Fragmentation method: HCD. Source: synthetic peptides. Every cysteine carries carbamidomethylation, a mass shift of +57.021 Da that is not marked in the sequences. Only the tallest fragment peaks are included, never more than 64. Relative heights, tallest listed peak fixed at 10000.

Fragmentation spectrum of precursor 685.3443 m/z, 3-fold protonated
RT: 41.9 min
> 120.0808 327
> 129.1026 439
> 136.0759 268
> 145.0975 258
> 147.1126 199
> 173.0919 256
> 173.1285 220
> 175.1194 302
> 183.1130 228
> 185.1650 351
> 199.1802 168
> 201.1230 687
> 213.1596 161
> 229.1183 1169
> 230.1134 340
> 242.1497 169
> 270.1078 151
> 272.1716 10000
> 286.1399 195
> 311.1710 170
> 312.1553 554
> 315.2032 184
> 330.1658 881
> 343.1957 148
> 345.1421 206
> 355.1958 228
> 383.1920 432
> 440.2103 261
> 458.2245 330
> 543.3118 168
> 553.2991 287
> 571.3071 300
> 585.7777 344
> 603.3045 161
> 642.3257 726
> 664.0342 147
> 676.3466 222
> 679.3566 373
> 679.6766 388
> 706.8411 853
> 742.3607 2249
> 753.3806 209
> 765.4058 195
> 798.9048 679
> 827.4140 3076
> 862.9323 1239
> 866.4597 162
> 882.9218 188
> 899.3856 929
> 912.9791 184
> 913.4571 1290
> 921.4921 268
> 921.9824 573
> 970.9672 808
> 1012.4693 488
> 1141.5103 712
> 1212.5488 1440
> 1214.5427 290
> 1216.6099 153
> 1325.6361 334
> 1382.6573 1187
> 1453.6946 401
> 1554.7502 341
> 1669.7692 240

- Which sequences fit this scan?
  LDTAGLAELPLCPCRDPR (very strong)

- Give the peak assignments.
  [(175.1194, "y1"), (272.1716, "y2"), (585.7777, "y9++"), (642.3257, "y10++"), (706.8411, "y11++"), (742.3607, "y12++"), (798.9048, "y13++"), (827.4140, "y14++"), (862.9323, "y15++"), (913.4571, "y16++"), (970.9672, "y17++"), (229.1183, "b2"), (330.1658, "b3"), (458.2245, "b5"), (571.3071, "b6"), (312.1553, "b3-H2O"), (383.1920, "b4-H2O"), (440.2103, "b5-H2O"), (553.2991, "b6-H2O"), (753.3806, "b8-H2O"), (866.4597, "b9-H2O"), (882.9218, "b16-H2O++"), (201.1230, "a2"), (543.3118, "a6"), (145.0975, "int. TA-CO"), (173.0919, "int. TA"), (230.1134, "int. TAG"), (242.1497, "int. AGL"), (343.1957, "int. TAGL"), (345.1421, "int. DTAG")]